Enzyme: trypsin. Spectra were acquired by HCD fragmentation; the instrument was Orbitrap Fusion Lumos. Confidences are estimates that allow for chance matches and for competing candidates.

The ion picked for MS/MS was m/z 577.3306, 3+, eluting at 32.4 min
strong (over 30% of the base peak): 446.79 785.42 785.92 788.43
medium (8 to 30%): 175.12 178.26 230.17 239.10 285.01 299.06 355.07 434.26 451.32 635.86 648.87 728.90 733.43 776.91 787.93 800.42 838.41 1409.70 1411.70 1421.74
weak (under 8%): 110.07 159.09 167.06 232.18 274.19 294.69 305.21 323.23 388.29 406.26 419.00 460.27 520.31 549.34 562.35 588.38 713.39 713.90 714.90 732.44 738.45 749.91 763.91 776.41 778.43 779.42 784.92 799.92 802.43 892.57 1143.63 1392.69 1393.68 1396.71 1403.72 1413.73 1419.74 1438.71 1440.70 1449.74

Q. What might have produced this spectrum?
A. [TMTpro]-ETSTDK[TMTpro]WVR (prob. 99%)

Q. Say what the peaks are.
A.
- y1, 175.12
- y2, 274.19
- y3, 460.27
- y4, 892.57
- y4++, 446.79
- y8++, 648.87
- b1, 434.26
- b5, 838.41
- b6++, 635.86
- b7++, 728.90
- b8++, 778.43
- a1, 406.26
- imm. W, 159.09
- cleaved tag, 305.21

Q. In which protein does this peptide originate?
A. Titin (Ttn, A2ASS6), residues 32159 to 32167.

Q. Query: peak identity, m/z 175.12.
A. Ion y1 is the peak at m/z 175.12: the last residue (R), charge 1+.

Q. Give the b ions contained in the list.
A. b1, b5, b6, b7 and b8.

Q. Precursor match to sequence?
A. Theoretical m/z = 577.3291, thus error = +2.5 ppm.